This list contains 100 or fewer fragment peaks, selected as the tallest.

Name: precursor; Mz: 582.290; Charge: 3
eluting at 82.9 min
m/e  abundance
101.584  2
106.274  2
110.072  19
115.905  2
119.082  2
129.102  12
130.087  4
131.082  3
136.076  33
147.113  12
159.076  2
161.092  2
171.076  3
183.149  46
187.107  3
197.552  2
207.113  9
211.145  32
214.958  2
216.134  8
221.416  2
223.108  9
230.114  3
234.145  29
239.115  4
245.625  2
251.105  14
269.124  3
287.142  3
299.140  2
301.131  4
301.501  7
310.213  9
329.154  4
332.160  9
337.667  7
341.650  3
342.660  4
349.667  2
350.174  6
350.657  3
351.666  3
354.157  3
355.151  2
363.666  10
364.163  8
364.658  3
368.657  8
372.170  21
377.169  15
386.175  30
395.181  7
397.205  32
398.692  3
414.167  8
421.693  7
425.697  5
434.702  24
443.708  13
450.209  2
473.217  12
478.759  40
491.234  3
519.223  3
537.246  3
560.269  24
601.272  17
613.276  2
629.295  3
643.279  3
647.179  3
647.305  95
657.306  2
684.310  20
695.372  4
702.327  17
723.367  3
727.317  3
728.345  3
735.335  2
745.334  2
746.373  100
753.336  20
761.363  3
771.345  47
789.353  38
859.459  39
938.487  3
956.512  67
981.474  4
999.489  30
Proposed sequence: AYHTQTSPLVSYYSK [0.99]
Chemical formula: C80H117N19O25; Theoretical neutral mass: 1743.8468 Da; Bond coverage: 12 of 14; Organism: Gallus gallus; Neutral mass: 1743.848 Da
Marked peaks: 110.072 = immonium H | 129.102 = y1-H2O | 130.087 = y1-NH3 | 136.076 = immonium Y | 147.113 = y1 | 183.149 = int(PL-CO) | 187.107 = int(VS) | 207.113 = a2 | 211.145 = int(PL) | 216.134 = y2-H2O | 223.108 = int(SY-CO) | 230.114 = int(TQ) | 234.145 = y2 | 239.115 = int(HT) | 251.105 = int(SY) | 301.131 = int(YH) | 310.213 = int(PLV) | 332.160 = int(VSY-H2O) | 342.660 = b6-H2O++ | 350.174 = int(VSY) | 351.666 = b6++ | 354.157 = b3-H2O | 372.170 = b3 | 386.175 = b7-H2O++ | 395.181 = b7++ | 397.205 = y3 | 414.167 = int(SYY) | 434.702 = b8-H2O++ | 443.708 = b8++ | 473.217 = b4 | 478.759 = y8++ | 560.269 = y4 | 601.272 = b5 | 629.295 = y5-H2O | 647.305 = y5 | 684.310 = b6-H2O | 702.327 = b6 | 746.373 = y6 | 761.363 = a7 | 771.345 = b7-H2O | 789.353 = b7 | 859.459 = y7 | 956.512 = y8 | 981.474 = b9-H2O | 999.489 = b9

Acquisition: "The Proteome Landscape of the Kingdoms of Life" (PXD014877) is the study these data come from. Sample conditions: organism: Gallus gallus; fraction: high-pH fraction 7. The proteins had been digested by trypsin. Instrument used: Q Exactive. Fragmentation used: HCD.